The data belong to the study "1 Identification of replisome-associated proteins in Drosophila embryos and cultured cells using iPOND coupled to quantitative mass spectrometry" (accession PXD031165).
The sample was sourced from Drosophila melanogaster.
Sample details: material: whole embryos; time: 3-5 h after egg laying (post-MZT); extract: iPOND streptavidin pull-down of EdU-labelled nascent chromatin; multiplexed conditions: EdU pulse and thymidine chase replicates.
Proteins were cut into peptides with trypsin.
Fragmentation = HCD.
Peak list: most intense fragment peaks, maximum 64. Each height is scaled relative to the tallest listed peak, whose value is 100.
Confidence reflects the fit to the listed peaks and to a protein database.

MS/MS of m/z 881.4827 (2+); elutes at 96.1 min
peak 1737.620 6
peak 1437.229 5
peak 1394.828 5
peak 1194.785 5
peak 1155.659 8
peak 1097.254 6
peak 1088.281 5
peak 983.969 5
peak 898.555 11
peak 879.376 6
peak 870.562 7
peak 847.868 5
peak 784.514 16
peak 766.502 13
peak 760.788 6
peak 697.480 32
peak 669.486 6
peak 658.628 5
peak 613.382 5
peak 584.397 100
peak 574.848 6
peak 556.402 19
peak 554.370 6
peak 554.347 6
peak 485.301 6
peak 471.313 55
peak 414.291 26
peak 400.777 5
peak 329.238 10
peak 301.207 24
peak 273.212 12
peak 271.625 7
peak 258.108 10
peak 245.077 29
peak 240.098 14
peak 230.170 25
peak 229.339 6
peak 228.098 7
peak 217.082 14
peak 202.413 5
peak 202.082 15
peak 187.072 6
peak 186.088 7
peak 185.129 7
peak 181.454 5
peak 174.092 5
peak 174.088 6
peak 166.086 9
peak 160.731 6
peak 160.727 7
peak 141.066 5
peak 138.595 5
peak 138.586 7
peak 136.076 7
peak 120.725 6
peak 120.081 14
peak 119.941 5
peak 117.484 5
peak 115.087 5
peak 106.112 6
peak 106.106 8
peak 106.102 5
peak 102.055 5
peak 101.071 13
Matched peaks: [(101.071, "imm. Q"), (102.055, "imm. E"), (120.081, "imm. F"), (166.086, "y1"), (174.088, "internal SN-CO"), (185.129, "internal LA"), (186.088, "internal NA"), (187.072, "internal AD"), (202.082, "internal SN"), (217.082, "internal DE-CO"), (230.170, "whole tag"), (240.098, "internal EQ-H2O"), (245.077, "internal DE"), (258.108, "internal EQ"), (273.212, "a1"), (301.207, "b1"), (414.291, "b2"), (471.313, "b3"), (556.402, "a4"), (584.397, "b4"), (669.486, "a5"), (697.480, "b5"), (766.502, "b6-H2O"), (784.514, "b6"), (870.562, "a7"), (898.555, "b7"), (1155.659, "b10")]
Candidates:
1) (+229.16)-ALGLLSNAADEQLAF (confidence 0.99)
Modifications: a TMT 6/10/11-plex tag on the N-terminus
Chemical formula: C76[13C]4H129N18[15N]O25
Theoretical neutral mass: 1760.9512 Da
Precursor mass error: -0.2 ppm
Protein match: DNA replication licensing factor Mcm3 (Mcm3, Q9XYU1)
Protein positions: 59-73
Neutral mass: 1760.951 Da
Peptide ends: one end was not made by the enzyme
Stretches of unproven order: A8-D10, E11-A14